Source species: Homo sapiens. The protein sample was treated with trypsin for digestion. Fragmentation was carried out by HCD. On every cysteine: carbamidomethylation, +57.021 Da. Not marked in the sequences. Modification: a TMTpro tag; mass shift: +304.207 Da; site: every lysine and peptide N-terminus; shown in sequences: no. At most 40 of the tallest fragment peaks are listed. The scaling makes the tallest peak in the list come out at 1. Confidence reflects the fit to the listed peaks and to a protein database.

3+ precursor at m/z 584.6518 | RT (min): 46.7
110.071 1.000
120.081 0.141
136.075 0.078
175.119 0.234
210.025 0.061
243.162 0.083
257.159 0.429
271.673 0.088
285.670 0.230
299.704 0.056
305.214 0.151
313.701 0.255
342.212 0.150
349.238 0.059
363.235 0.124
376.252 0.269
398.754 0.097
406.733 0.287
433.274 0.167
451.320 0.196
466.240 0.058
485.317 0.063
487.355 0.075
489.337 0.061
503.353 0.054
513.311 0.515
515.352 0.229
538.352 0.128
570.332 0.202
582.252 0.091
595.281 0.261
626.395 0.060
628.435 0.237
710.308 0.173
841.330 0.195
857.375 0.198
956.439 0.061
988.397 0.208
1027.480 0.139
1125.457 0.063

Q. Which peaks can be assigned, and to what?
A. 175.119 [y1 +R] | 466.240 [y3 +YQ] | 595.281 [y4 +E] | 710.308 [y5 +N[+0.9840]] | 857.375 [y6 +F] | 956.439 [y7 +V] | 1027.480 [y8 +A] | 376.252 [b1 +A] | 513.311 [b2 +H] | 257.159 [b2^2] | 626.395 [b3 +L] | 313.701 [b3^2] | 363.235 [b4^2 +V] | 398.754 [b5^2 +A] | 570.332 [b8-18^2] | 485.317 [a2] | 110.071 [immonium H] | 120.081 [immonium F] | 136.075 [immonium Y] | 305.214 [tag ion]

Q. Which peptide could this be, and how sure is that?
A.
- AHLVAVFN[+0.9840]EYQR 99%

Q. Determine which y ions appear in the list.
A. y1, y3, y4, y5, y6, y7 and y8.

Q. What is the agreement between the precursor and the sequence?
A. Expected m/z 584.6515; deviation +0.5 ppm.

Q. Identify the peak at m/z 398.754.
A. Assignment for m/z 398.754: b5^2, i.e. the first 5 residues (AHLVA), charge 2+.